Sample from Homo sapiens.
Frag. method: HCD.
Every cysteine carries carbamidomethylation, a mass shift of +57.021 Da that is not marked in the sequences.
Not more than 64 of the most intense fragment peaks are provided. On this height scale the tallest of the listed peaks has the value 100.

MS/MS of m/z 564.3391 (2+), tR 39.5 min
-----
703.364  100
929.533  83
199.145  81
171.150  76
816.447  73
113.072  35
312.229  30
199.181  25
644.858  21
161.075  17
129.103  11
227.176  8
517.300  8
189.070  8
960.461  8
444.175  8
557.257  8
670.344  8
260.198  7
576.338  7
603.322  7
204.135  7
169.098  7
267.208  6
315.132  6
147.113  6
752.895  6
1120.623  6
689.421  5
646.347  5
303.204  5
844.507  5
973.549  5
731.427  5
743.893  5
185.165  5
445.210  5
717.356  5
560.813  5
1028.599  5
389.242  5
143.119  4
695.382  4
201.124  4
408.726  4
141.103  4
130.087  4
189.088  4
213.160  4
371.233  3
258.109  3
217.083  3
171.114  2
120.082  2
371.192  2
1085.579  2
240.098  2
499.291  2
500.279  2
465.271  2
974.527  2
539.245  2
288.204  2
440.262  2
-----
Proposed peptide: VVIIGEQELK
Est. probability: 99%
Mods: none
Chemical formula: C51H90N12O16
Monoisotopic mass: 1126.6598 Da
Matched intensity: 72%
Bonds covered: 9 of 9
From protein: Histidine--tRNA ligase, mitochondrial (HARS2, P49590)
Precursor neutral mass: 1126.664 Da
Stretches of unproven order: none
What each peak is:
- y1, 147.113
- y2, 260.198
- y3, 389.242
- y4, 517.300
- y5, 646.347
- y6, 703.364
- y7, 816.447
- y7^2+, 408.726
- y8, 929.533
- y8^2+, 465.271
- y9, 1028.599
- b2, 199.145
- b3, 312.229
- y1-18, 129.103
- y1-17, 130.087
- y3-18, 371.233
- y4-18, 499.291
- a2, 171.150
- internal IG-28, 143.119
- internal IG, 171.114
- internal VI-28, 185.165
- internal II-28, 199.181
- internal VI, 213.160
- internal II, 227.176
- internal EQ-18, 240.098
- internal EQ, 258.109
- internal GEQ, 315.132
- internal QEL, 371.192
- internal GEQE, 444.175